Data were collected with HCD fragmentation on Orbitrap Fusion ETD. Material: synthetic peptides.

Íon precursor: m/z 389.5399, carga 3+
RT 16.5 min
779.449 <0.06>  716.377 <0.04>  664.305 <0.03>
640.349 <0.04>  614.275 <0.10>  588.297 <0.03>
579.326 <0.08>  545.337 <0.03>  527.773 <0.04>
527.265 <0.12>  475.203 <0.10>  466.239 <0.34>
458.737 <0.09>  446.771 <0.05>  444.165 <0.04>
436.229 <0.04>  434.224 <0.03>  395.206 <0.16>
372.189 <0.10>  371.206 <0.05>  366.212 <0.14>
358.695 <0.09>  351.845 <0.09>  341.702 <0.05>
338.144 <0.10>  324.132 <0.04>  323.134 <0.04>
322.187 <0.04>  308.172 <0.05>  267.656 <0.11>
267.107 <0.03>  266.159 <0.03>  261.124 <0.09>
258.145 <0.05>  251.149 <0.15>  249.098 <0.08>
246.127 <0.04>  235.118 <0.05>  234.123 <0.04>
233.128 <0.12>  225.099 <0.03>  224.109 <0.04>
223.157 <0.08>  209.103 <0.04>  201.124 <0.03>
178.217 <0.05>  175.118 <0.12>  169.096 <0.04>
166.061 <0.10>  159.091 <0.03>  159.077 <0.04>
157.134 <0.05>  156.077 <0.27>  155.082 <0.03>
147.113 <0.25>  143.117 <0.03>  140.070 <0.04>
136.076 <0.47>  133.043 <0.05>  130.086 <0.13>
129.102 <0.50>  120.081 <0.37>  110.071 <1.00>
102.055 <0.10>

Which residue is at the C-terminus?
R, that is, arginine.

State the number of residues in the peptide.
Its length is 10 residues.

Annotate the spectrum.
175.12  y(1) +R
395.21  y(3) +GY
466.24  y(4) +A
579.33  y(5) +L
716.38  y(6) +H
358.70  y(6)^2
458.74  y(8)^2 +AE
527.27  y(9)^2 +H
351.85  y(9)^3
251.15  b(2) +IH
322.19  b(3) +A
588.30  b(5) +EH
223.16  a(2)
209.10  int. HA
249.10  int. EH-H2O
267.11  int. EH
338.14  int. HAE
475.20  int. HAEH
102.06  imm. E
110.07  imm. H
136.08  imm. Y
527.77  y(9)^2 13C

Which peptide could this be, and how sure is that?
IHAEHLAGYR, 0.99